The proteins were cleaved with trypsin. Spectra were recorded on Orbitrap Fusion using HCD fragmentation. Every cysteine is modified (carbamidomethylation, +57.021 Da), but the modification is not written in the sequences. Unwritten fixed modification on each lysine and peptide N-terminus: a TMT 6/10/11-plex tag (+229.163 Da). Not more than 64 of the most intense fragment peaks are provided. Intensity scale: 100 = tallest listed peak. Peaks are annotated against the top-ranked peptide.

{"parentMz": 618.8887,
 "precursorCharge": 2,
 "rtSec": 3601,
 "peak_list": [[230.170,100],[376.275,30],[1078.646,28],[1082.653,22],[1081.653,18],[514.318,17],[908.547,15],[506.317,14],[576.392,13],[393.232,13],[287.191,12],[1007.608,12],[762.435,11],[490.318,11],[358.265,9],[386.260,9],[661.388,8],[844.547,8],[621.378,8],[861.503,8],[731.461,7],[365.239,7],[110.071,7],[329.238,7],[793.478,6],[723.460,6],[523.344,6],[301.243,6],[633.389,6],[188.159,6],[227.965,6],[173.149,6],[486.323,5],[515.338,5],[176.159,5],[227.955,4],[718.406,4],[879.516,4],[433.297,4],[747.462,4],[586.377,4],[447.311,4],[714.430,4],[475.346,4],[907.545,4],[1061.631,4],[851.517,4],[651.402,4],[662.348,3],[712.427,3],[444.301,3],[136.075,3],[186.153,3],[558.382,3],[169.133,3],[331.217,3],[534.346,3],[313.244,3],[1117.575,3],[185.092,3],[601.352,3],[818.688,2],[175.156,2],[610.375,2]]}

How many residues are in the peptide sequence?
Its length is 7 residues.

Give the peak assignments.
ion	m/z
whole tag	230.170
y_1	376.275
b_3	514.318
y_3	576.392
b_1	287.191
b_5	762.435
a_2	358.265
b_2	386.260
b_4	661.388
b_6	861.503
y_4	723.460
a_4	633.389
a_3	486.323
y_2	475.346
y_5	851.517
y_3-H2O	558.382
p-NH3^2	610.375

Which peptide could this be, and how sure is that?
GVQFTVK
Estimated confidence: very high

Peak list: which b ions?
b1, b2, b3, b4, b5 and b6.